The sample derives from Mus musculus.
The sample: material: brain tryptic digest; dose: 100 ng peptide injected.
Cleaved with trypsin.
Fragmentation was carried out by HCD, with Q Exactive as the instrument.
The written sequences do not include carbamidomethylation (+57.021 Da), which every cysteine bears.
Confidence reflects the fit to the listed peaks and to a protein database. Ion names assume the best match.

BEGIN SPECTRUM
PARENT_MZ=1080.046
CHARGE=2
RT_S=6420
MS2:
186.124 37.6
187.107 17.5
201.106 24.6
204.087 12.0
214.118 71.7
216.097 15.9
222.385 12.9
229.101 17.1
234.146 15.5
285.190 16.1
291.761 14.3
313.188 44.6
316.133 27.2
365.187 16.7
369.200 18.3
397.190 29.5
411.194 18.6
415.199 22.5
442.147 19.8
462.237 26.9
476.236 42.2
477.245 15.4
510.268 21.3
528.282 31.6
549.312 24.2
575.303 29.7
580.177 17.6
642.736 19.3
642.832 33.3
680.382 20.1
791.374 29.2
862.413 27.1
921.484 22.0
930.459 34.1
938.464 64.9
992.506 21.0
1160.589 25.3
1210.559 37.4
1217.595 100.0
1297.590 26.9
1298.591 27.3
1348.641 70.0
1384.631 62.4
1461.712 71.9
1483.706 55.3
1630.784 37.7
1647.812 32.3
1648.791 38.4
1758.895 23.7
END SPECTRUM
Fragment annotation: 316.13 internal PMS, 415.20 internal PMSV, 476.24 y(4), 528.28 internal PMSVL, 575.30 y(5), 680.38 b(7)-H2O, 791.37 y(7), 862.41 y(8), 938.46 y(18)++, 1160.59 y(11), 1217.60 y(12), 1348.64 y(13), 1461.71 y(14), 1630.78 y(16)-NH3, 1647.81 y(16)
Likeliest peptide: LGIPMSVLMGANIASEVAEEK
Confidence in the match: very likely
Molecular formula: C93H159N23O31S2
Theoretical neutral mass: 2158.1014 Da
Matched intensity: 41%
Bonds covered: 10 of 20
Source protein: Glycerol-3-phosphate dehydrogenase [NAD(+)], cytoplasmic (Gpd1, P13707)
Location: 140-160